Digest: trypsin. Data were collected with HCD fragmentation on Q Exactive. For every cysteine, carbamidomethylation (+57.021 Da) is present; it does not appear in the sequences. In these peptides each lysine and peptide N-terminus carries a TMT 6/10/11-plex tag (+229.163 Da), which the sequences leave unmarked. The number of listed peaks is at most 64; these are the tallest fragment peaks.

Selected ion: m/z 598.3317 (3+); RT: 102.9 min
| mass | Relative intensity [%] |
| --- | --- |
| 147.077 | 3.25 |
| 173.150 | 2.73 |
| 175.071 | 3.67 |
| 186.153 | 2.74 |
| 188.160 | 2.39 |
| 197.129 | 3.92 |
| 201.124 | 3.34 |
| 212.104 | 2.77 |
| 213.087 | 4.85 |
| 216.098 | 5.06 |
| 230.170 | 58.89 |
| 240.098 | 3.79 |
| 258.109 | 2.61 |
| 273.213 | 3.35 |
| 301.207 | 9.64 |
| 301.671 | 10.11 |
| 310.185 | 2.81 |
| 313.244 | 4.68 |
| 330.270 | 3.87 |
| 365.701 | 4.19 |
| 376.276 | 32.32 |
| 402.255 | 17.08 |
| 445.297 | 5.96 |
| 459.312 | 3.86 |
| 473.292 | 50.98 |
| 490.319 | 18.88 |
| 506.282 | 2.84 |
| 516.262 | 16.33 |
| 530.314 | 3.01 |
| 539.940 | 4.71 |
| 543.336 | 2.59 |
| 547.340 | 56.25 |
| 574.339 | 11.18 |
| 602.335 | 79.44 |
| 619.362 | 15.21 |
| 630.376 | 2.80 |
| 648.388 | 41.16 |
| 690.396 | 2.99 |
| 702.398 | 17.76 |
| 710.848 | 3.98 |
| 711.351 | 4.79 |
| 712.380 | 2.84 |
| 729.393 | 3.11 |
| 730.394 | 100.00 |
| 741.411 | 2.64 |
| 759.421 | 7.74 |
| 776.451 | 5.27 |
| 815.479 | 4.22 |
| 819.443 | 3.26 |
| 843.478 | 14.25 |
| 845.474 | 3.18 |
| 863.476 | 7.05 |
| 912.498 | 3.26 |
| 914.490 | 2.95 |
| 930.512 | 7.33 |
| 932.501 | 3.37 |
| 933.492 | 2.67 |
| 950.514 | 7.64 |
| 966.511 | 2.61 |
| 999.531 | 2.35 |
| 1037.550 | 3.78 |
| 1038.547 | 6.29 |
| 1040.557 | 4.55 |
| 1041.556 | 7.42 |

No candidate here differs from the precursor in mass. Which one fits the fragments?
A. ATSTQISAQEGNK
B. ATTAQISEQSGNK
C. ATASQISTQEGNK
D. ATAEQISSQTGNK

D
b and y ions matched: 6 for A, 8 for B, 6 for C and 14 for D.

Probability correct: 99%
Assigned peaks: 730.394 -> b5, 602.335 -> b4, 230.170 -> whole tag, 547.340 -> y3, 473.292 -> b3, 648.388 -> y4, 376.276 -> y1, 490.319 -> y2, 702.398 -> a5, 402.255 -> b2, 843.478 -> b6, 574.339 -> a4, 301.207 -> b1, 759.421 -> y5-17, 950.514 -> y7, 930.512 -> b7, 863.476 -> y6, 445.297 -> a3, 776.451 -> y5, 216.098 -> int SQ, 815.479 -> a6, 240.098 -> int EQ-18, 175.071 -> int SS, 932.501 -> y7-18, 273.213 -> a1, 201.124 -> int IS, 912.498 -> b7-18, 147.077 -> int SS-28, 845.474 -> y6-18, 530.314 -> y3-17, 712.380 -> b5-18, 630.376 -> y4-18, 933.492 -> y7-17, 258.109 -> int EQ, 999.531 -> b8-18